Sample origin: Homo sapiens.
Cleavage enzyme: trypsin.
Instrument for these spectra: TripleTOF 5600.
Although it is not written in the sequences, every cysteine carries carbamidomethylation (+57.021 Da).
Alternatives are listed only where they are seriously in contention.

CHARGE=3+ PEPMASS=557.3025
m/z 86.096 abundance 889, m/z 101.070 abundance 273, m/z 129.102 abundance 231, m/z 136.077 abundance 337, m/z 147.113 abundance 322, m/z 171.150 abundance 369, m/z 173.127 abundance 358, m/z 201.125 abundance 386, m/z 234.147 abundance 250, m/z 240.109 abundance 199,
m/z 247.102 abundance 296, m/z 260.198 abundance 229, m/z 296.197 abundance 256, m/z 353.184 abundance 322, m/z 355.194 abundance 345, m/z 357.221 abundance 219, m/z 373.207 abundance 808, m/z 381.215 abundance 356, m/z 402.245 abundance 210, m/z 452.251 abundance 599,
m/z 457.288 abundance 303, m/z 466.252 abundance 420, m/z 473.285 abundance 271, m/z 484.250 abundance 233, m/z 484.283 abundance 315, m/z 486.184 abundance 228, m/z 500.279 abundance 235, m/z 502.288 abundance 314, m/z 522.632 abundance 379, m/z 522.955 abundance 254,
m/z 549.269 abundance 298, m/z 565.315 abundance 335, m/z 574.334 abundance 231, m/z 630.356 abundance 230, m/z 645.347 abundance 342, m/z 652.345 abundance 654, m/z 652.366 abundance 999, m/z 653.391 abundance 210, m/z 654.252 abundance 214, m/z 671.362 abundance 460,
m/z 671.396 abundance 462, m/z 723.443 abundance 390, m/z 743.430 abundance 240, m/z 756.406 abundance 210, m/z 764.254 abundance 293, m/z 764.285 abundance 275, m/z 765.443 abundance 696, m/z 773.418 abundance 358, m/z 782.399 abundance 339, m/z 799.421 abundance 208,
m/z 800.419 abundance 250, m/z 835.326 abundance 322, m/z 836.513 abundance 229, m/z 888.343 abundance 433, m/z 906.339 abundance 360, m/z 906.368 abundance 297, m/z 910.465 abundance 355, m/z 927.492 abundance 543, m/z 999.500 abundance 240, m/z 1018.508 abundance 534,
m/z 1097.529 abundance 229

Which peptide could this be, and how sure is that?
ISLSTLQQQLGQPEK, probability 0.99

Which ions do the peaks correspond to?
{"86.096": "immonium L/I", "101.070": "immonium Q", "129.102": "y_1-18", "147.113": "y_1", "173.127": "a_2", "201.125": "b_2", "296.197": "b_3-18", "355.194": "y_3-18", "373.207": "y_3", "484.283": "b_5-18", "502.288": "b_5", "743.430": "b_7", "782.399": "y_7-17", "799.421": "y_7", "910.465": "y_8-17", "927.492": "y_8"}

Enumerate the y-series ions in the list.
y1, y3, y7 and y8.

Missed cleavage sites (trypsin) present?
None present.